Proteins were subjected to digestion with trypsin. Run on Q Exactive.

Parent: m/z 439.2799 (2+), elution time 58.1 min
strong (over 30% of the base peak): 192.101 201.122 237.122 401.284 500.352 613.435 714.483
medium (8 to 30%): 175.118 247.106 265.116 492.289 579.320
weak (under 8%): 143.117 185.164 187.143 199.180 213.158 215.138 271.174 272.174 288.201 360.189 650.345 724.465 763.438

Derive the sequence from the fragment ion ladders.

From precursor m/z 439.2799 and charge 2+, the neutral mass comes to 876.545 Da.

y ladder, read from the C-terminal end, beginning with water plus a proton (19.018):
y1 175.118: +156.100 = R
y2 288.201: +113.083 = L/I
y3 401.284: +113.083 = L/I
y4 500.352: +99.068 = V
y5 613.435: +113.083 = L/I
y6 714.483: +101.048 = T
Remainder from the last y ion to MH+: 163.07 = Y

The peptide comes out as YTLVLLR, calculated mass 876.543 Da. Caveat: nothing in these steps tells L from I.

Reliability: 0.99
Fragment ions: 175.118 y1, 185.164 internal-LV-CO, 187.143 internal-TL-CO, 213.158 internal-LV, 215.138 internal-TL, 237.122 a2, 247.106 b2-H2O, 265.116 b2, 271.174 y2-NH3, 288.201 y2, 360.189 b3-H2O, 401.284 y3, 500.352 y4, 613.435 y5, 714.483 y6